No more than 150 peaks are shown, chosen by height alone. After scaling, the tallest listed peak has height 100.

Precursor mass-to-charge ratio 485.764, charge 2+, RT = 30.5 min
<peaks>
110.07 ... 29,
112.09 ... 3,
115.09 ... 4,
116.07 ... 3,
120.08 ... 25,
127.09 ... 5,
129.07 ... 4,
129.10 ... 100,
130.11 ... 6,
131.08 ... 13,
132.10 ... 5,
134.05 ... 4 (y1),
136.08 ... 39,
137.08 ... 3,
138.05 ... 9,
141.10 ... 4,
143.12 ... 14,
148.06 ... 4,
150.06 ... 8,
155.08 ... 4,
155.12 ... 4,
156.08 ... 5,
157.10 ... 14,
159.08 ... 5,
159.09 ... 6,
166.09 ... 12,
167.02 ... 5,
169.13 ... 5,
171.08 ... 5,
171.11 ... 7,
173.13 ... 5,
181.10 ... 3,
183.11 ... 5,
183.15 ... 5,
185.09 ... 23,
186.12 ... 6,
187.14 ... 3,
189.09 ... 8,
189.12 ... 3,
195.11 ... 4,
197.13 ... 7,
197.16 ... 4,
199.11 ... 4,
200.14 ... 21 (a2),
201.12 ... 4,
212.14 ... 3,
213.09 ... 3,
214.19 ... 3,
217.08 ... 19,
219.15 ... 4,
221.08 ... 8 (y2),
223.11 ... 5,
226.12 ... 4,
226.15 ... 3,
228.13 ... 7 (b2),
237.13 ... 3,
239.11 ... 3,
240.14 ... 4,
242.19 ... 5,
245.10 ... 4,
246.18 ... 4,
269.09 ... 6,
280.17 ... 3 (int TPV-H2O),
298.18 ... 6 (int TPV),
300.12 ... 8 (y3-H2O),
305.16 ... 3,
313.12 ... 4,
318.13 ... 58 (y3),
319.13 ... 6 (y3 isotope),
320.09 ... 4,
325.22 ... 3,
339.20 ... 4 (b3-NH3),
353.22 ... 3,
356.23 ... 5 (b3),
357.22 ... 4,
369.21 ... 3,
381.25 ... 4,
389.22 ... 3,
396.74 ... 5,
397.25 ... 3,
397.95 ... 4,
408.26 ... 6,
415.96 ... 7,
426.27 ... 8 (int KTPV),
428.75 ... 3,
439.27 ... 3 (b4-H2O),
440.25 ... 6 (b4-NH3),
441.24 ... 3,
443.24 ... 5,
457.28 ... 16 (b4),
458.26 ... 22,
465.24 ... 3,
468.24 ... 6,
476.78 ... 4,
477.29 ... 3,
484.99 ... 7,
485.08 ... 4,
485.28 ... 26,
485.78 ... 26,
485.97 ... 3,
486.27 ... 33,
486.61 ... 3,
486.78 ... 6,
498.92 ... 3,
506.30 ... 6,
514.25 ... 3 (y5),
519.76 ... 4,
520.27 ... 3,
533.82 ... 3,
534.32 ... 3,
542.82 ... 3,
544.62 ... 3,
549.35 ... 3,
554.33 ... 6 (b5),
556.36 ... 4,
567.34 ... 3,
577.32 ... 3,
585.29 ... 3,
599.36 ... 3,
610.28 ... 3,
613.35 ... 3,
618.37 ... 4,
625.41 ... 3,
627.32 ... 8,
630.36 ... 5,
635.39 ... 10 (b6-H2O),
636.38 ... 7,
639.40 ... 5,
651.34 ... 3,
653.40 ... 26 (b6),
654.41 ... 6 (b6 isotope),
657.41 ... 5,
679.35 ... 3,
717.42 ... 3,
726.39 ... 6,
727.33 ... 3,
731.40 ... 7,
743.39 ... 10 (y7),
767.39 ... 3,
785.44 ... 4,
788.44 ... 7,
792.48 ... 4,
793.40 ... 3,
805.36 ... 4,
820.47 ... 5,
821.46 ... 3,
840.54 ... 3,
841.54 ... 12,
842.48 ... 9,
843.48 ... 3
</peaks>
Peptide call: NLKTPVPSD (0.99)
Mods: none
Chemical formula: C42H71N11O15
Bond coverage: 7 of 8
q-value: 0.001
Source protein: C-1-tetrahydrofolate synthase, cytoplasmic (MTHFD1, P11586)
Protein positions: 311-319

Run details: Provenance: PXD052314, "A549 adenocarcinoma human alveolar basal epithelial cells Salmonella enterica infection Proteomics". Species listed for the study: Escherichia coli and Homo sapiens. Undigested sample; no protease applied. The instrument was Orbitrap Exploris 480, and the fragmentation method was HCD.